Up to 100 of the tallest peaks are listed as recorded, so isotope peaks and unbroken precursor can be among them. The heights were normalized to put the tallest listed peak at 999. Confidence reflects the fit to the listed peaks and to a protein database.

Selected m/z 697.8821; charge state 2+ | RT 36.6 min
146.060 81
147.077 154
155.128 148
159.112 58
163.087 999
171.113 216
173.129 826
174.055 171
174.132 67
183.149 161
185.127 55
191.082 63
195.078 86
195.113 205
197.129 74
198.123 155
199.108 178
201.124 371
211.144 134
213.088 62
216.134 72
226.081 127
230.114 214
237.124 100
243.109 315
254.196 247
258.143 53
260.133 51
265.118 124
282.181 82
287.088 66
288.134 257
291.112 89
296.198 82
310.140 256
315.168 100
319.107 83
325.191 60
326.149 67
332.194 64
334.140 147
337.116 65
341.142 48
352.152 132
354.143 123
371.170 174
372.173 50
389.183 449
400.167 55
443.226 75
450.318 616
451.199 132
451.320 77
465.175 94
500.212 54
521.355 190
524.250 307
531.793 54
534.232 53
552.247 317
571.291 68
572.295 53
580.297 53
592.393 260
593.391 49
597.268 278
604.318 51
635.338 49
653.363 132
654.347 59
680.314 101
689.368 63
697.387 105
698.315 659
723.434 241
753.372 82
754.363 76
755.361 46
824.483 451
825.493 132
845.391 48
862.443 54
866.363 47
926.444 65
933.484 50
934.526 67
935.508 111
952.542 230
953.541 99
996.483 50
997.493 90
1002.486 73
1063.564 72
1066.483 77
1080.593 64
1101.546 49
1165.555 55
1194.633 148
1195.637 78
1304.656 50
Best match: TVNQQTMAAPVVK(+8.01) (prob. 0.99)
Modified residues: a heavy SILAC label on K13
Theoretical neutral mass: 1393.7479 Da
Mass error: +1.3 ppm
Backbone bonds with an ion: 10 of 12
Protein's organism: Homo sapiens
Precursor neutral mass: 1393.750 Da
Stretches of unproven order: T1-V2, P10-V11
Identified fragments: y1 = 155.13, a2 = 173.13, a2 iso1 = 174.13, b2 = 201.12, y2 = 254.20, internal PVV = 296.20, b3 = 315.17, internal NQQ = 371.17, internal NQQ iso1 = 372.17, b4 = 443.23, y4 = 450.32, y4 iso1 = 451.32, y5 = 521.36, y10-H2O 2+ = 531.79, b5 = 571.29, b5 iso1 = 572.30, y6 = 592.39, y6 iso1 = 593.39, prec-NH3 2+ = 689.37, y7 = 723.43, y8 = 824.48, y8 iso1 = 825.49, y9-H2O = 934.53, y9-NH3 = 935.51, y9 = 952.54, y9 iso1 = 953.54, y10-NH3 = 1063.56, y10 = 1080.59, y11 = 1194.63, y11 iso1 = 1195.64

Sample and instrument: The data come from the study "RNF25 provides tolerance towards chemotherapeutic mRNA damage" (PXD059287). Organism: Homo sapiens. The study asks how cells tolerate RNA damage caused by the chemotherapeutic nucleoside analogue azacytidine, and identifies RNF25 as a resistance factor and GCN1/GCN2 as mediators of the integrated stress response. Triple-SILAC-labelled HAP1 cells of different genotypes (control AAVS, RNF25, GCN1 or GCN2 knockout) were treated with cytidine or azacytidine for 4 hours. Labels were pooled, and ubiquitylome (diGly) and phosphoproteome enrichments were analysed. Sample details: strain: HAP1; material: cells; dose: 5 µM; time: 4 hours; extract: diGly (ubiquitin remnant) peptide enrichment. The digesting enzyme was trypsin. MS/MS on Q Exactive Plus, fragmentation by HCD.